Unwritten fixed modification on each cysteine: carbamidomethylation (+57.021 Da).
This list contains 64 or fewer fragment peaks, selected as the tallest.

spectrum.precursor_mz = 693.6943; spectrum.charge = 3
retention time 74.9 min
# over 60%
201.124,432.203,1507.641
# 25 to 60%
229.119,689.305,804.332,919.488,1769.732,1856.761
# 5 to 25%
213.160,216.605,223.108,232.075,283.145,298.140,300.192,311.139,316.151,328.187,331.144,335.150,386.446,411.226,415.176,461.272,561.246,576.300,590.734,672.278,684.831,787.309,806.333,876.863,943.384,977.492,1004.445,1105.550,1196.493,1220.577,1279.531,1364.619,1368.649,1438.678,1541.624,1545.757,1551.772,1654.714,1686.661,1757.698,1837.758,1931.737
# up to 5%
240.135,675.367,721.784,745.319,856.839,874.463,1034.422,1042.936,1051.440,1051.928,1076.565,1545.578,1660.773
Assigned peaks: y4 (461.272), y5 +N[Deamidated] (576.300), y6 +V (675.367), y8 +PF (919.488), y10 +GE (1105.550), y11 +D (1220.577), y13 +AF (1438.678), y14 +L (1551.772), b2 +DL (229.119), b3 +S (316.151), b3-H2O (298.140), b4-H2O (411.226), a2 (201.124), internal SLV (300.192)
Proposed sequence: DLSLVLAFDGEPFVN[Deamidated]GEKK (confidence 0.99)
Mods: deamidation on N15
Monoisotopic mass: 2078.0572 Da
Precursor mass error: +1.9 ppm
Explained intensity: 29%
Cleavages seen: 10 of 18
Measured neutral mass: 2078.061 Da

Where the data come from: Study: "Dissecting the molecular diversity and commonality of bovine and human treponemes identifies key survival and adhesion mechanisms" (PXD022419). Conditions of this sample: organism: Treponema phagedenis; material: cell pellet. Digested with trypsin. MS/MS acquired on Q Exactive.